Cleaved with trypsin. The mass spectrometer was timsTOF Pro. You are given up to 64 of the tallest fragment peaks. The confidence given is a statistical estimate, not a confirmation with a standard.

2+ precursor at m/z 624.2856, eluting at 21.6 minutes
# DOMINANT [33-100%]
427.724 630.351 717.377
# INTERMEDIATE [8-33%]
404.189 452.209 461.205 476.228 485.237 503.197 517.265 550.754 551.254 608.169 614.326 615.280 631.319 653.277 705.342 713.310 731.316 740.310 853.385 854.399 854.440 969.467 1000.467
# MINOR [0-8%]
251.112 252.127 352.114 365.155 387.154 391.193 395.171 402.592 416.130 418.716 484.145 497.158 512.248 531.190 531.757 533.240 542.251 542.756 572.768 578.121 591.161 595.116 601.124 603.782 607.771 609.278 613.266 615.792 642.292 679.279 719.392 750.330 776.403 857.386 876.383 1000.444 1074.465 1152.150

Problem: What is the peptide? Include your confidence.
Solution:
- FMDHSILNDR (secure)

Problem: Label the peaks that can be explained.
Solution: y3 404.189; y4 517.265; y5 630.351; y6 717.377; y7 854.440; y7++ 427.724; y8 969.467; y8++ 485.237; y9++ 550.754; b4 531.190; b6 731.316; y3-NH3 387.154; y7-H2O++ 418.716; y8-H2O++ 476.228; y9-NH3++ 542.251; b6-H2O 713.310; prec-H2O++ 615.280; y9-NH3++ iso1 542.756; y9++ iso1 551.254

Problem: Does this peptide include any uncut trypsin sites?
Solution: No missed sites.